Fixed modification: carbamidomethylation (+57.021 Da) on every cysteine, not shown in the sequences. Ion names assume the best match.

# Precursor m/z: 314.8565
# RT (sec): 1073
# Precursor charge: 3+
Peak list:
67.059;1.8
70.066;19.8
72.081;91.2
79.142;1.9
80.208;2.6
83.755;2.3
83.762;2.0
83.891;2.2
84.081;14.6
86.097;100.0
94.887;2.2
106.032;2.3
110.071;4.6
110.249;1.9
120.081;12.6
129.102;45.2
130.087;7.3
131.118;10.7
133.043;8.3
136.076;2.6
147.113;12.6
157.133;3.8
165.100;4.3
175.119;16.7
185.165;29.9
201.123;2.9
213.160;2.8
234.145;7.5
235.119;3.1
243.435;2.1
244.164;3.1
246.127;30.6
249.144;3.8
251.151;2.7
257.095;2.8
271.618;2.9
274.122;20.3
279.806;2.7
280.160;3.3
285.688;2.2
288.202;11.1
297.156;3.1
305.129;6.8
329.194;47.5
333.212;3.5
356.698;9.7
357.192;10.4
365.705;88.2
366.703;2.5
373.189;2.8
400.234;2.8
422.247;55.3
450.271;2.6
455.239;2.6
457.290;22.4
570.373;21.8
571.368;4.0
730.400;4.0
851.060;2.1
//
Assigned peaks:
y1+ +R 175.119
y3+ +PG 329.194
y3++ 165.100
y4+ +K 457.290
y5+ +L 570.373
y5++ 285.688
y6+ +C 730.400
y6++ 365.705
y7++ +I 422.247
b2+ +VI 213.160
b3+ +C 373.189
y6-NH3++ 357.192
a2+ 185.165
int IC-CO 246.127
int IC 274.122
immonium P 70.066
immonium V 72.081
immonium K-NH3 84.081
immonium L/I 86.097
immonium C(cam) 133.043
Peptide call: VICLKPGR, probability 0.99
Elemental formula: C41H75N13O10S | Calculated monoisotopic mass: 941.5481 Da | Share of listed intensity explained: 74% | Cleavages seen: 6 of 7 | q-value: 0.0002 | Organism: Psylliodes chrysocephalus | Measured neutral mass: 941.548 Da | Residues whose order the peaks leave open: P6-G7

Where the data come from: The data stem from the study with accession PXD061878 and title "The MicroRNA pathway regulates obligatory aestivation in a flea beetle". The biological material was derived from Psylliodes chrysocephalus. Whole bodies of four females pooled, urea/thiourea extraction, chloroform/methanol precipitation, trypsin digestion in RapiGest, C18 StageTip cleanup; nano-LC reversed phase on Q Exactive HF, data-dependent top-10 HCD, label-free quantification in MaxQuant. The proteins had been digested by trypsin. MS/MS fragmentation: HCD.